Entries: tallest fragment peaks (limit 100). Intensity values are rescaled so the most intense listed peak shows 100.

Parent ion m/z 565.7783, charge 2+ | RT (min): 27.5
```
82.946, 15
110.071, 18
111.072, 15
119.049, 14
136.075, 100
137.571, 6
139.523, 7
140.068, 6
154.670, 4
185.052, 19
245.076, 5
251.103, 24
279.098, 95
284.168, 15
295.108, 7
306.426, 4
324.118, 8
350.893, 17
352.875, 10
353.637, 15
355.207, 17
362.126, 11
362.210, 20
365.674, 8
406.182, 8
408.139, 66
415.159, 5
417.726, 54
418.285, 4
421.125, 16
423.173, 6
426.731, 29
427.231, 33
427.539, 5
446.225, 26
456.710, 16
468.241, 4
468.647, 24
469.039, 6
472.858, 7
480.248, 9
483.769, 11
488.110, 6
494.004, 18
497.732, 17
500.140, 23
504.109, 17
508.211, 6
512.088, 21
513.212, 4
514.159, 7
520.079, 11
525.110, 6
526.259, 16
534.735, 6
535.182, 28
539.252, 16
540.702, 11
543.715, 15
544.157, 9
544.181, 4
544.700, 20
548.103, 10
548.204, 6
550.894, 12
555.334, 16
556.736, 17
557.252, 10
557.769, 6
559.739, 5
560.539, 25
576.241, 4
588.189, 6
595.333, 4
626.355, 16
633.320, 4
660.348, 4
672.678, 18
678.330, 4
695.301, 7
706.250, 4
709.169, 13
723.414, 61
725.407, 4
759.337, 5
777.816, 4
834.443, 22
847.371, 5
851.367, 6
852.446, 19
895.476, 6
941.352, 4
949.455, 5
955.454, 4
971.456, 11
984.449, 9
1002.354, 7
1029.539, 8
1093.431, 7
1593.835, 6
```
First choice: YDEPASIAHK
Assignment confidence: secure
Not ruled out: none close
Elemental formula: C50H75N13O17
Calculated mass: 1129.5404 Da
Precursor mass error: +1.5 ppm
Bonds covered: 7 of 9
Taxon: Haloferax mediterranei
Precursor neutral mass: 1129.542 Da
Peptide ends: one end was not made by the enzyme
Matched peaks: 110.071 = immonium H, 136.075 = immonium Y, 245.076 = internal DE, 251.103 = a2, 279.098 = b2, 284.168 = y2, 355.207 = y3, 362.210 = y7(2+), 408.139 = b3, 417.726 = y8-H2O(2+), 426.731 = y8(2+), 555.334 = y5, 576.241 = b5, 626.355 = y6, 723.414 = y7, 834.443 = y8-H2O, 847.371 = b8, 852.446 = y8, 949.455 = y9-H2O, 984.449 = b9

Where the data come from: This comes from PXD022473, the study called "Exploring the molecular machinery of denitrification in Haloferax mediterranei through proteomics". Material from Haloferax mediterranei ATCC 33500 was analysed. Experimental condition: strain: R-4 (ATCC 33500); material: membrane fraction (detergent micelles); genotype: wild type; treatment: anaerobic with 50 mM nitrate (denitrifying); time: 6 days anaerobic incubation; medium: 20% salt water with 0.5% yeast extract; extract: Triton X-100 solubilised membrane proteins; method: reversed-phase peptide LC, positive ESI QTOF, Auto MS/MS. The sample was digested using trypsin. Fragmentation: CID.